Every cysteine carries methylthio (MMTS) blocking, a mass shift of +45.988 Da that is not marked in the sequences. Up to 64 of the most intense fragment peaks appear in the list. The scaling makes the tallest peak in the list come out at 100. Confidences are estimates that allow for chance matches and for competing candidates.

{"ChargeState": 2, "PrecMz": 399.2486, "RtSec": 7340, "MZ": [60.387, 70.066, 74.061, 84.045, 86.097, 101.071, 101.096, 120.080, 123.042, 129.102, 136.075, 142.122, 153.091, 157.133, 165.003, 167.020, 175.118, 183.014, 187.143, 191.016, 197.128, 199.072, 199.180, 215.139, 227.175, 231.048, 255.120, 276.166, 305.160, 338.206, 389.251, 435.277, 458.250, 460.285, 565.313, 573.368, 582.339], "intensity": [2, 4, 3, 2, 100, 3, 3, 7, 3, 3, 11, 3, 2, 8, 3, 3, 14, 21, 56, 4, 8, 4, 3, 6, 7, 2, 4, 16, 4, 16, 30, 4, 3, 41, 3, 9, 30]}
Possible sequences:
#1 (-17.03)-QLLALTR (confidence 98%)
Modifications: cyclisation to pyroglutamate on the N-terminus | Chemical formula: C36H64N10O10 | Theoretical neutral mass: 796.4807 Da | Error: +2.5 ppm | Observed mass: 796.483 Da | Order not shown by the fragments: Q1-L2
Peak assignments:
y1 175.118
y2 276.166
y3 389.251
y4 460.285
y5 573.368
b3 338.206
a1 84.045
a2 197.128
internal LT-CO 187.143
internal LL-CO 199.180
internal LT 215.139
internal LL 227.175
imm. T 74.061
imm. L/I 86.097
imm. Q 101.071

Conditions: organism=Saccharomyces cerevisiae. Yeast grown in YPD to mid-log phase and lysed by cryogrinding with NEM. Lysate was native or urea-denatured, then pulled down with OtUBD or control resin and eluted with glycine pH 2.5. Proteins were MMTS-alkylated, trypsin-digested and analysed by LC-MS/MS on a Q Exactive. Sample details: material: whole cell lysate, affinity pulldown eluate; medium: YPD; time: mid-exponential phase. Cleavage enzyme: trypsin. Mass spectrometer: Q Exactive.